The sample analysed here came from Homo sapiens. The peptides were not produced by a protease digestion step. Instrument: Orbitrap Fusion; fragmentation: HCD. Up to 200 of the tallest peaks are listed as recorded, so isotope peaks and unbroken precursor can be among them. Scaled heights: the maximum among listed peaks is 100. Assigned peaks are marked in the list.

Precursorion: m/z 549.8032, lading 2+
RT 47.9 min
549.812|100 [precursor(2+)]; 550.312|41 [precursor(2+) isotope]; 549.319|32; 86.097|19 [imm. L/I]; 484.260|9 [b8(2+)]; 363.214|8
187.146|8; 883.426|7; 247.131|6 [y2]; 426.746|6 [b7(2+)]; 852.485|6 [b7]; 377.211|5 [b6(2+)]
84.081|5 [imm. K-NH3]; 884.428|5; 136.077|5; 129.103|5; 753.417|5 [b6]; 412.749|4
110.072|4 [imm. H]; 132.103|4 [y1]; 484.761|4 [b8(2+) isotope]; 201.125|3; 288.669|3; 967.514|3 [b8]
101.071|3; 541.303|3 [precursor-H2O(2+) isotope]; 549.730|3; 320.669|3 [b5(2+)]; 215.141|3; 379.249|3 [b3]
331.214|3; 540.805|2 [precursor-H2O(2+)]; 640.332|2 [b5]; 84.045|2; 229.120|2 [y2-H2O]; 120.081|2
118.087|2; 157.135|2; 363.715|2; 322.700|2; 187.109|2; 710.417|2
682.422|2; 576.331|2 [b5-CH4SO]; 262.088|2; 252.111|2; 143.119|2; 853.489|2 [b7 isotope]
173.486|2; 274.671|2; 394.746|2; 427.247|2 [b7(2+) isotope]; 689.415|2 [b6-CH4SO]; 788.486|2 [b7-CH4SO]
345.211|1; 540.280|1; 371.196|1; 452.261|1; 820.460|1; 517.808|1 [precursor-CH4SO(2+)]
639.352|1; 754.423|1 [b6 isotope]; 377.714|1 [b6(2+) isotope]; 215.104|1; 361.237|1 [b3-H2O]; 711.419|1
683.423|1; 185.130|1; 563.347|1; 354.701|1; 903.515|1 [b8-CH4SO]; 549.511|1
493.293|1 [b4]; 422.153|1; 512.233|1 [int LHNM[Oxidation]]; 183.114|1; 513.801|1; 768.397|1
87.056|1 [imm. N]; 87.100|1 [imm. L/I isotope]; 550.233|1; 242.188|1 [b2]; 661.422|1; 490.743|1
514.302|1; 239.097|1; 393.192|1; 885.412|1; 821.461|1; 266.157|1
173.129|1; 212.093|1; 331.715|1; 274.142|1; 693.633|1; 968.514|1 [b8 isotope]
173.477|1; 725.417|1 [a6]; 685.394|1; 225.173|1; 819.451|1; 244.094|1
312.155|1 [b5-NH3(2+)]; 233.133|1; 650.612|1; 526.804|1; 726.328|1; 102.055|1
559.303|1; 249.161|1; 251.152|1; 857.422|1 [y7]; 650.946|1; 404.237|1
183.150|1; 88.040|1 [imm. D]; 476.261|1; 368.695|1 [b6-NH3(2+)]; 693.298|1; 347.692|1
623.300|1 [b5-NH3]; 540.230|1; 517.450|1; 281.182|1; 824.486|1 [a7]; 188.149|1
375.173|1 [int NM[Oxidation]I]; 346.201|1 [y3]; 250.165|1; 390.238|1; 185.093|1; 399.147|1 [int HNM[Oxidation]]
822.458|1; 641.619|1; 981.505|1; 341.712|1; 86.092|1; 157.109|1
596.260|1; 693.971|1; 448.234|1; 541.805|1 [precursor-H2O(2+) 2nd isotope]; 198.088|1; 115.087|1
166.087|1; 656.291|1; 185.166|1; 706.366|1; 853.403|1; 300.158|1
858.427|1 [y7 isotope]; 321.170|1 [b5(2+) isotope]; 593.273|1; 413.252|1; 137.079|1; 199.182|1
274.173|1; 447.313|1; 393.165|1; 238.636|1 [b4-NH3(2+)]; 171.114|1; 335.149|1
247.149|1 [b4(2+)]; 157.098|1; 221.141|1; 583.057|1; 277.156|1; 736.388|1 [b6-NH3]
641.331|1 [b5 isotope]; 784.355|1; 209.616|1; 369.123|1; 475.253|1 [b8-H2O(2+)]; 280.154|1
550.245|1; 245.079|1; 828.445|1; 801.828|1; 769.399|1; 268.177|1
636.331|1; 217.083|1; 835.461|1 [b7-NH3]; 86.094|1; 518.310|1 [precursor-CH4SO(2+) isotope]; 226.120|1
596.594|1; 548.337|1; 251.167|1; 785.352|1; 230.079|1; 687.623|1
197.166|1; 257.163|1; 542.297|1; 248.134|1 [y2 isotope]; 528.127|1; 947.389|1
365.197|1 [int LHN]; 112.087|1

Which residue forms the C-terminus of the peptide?
L/I = leucine or isoleucine.

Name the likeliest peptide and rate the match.
1) KLHNM[Oxidation]IVDL, 99%

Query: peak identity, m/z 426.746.
It is b7(2+) at m/z 426.746: the first 7 residues (KLHNMIV), charge 2+.